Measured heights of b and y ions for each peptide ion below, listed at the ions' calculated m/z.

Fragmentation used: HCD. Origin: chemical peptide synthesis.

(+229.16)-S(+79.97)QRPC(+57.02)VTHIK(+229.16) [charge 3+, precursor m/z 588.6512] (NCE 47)
313.713=1200 y3++
341.168=300 b3++
364.237=200 y4++
376.276=10000 y1+
397.169=500 b1+
489.360=7100 y2+
493.786=200 y6++
620.363=300 y8++
626.419=2700 y3+
684.393=200 y9++
727.466=1600 y4+
826.535=200 y5+
986.565=200 y6+
1083.618=700 y7+

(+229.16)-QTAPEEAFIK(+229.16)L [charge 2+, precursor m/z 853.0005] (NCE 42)
358.229=10000 b1+
459.276=9600 b2+
489.360=6299 y2+
530.314=6899 b3+
602.444=2500 y3+
627.366=300 b4+
749.512=1600 y4+
756.409=1400 b5+
787.453=300 b10++
820.549=1100 y5+
885.452=2400 b6+
949.592=500 y6+
956.489=1899 b7+
1078.635=200 y7+
1103.557=1600 b8+
1175.687=1801 y8+
1216.641=700 b9+
1246.724=400 y9+
1347.772=400 y10+

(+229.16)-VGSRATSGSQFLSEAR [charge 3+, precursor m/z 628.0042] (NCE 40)
175.119=10000 y1+
246.156=7798 y2+
315.200=1200 b4++
329.239=1400 b1+
375.199=400 y3+
386.260=1500 b2+
444.759=300 b7++
462.231=2100 y4+
473.269=900 b8++
516.785=1000 b9++
575.315=2600 y5+
580.815=6401 b10++
654.349=4700 b11++
710.891=1801 b12++
722.383=3301 y6+
754.407=1899 b13++
777.387=900 y15++
818.928=1100 b14++
850.442=700 y7+
854.447=1801 b15++
937.474=1000 y8+
994.495=1801 y9+
1032.564=600 b9+
1081.527=2000 y10+
1160.622=1000 b10+
1182.575=1200 y11+
1253.612=1400 y12+
1307.691=400 b11+